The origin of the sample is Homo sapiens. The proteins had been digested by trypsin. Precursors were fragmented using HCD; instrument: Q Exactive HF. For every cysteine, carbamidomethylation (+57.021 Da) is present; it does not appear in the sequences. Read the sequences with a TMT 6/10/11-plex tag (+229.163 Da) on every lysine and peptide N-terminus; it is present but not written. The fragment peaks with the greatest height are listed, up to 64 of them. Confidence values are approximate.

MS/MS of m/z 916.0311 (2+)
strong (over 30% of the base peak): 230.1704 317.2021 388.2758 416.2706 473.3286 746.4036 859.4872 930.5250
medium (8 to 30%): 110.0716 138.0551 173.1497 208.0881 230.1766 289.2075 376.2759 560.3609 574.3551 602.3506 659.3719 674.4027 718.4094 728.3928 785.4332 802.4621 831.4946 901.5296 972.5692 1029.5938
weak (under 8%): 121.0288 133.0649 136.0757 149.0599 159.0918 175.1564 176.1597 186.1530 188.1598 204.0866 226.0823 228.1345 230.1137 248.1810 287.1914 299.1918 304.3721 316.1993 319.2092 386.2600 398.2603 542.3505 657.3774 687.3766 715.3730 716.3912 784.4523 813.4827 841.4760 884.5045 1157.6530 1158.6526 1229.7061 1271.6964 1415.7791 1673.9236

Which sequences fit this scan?
SVWGSLAVQNSPK
Confidence: very high

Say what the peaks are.
159.0918 -> Imm-W | 228.1345 -> internal VQ | 230.1704 -> whole tag | 289.2075 -> a1 | 317.2021 -> b1 | 376.2759 -> y1 | 388.2758 -> a2 | 398.2603 -> b2-18 | 416.2706 -> b2 | 473.3286 -> y2 | 542.3505 -> y3-18 | 560.3609 -> y3 | 574.3551 -> a3 | 602.3506 -> b3 | 657.3774 -> y4-17 | 659.3719 -> b4 | 674.4027 -> y4 | 718.4094 -> a5 | 728.3928 -> b5-18 | 746.4036 -> b5 | 784.4523 -> y5-18 | 785.4332 -> y5-17 | 802.4621 -> y5 | 831.4946 -> a6 | 841.4760 -> b6-18 | 859.4872 -> b6 | 884.5045 -> y6-17 | 901.5296 -> y6 | 930.5250 -> b7 | 972.5692 -> y7 | 1029.5938 -> b8 | 1157.6530 -> b9 | 1158.6526 -> b9 isotope | 1229.7061 -> y10 | 1271.6964 -> b10 | 1415.7791 -> y11

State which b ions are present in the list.
b1, b2, b3, b4, b5, b6, b7, b8, b9 and b10.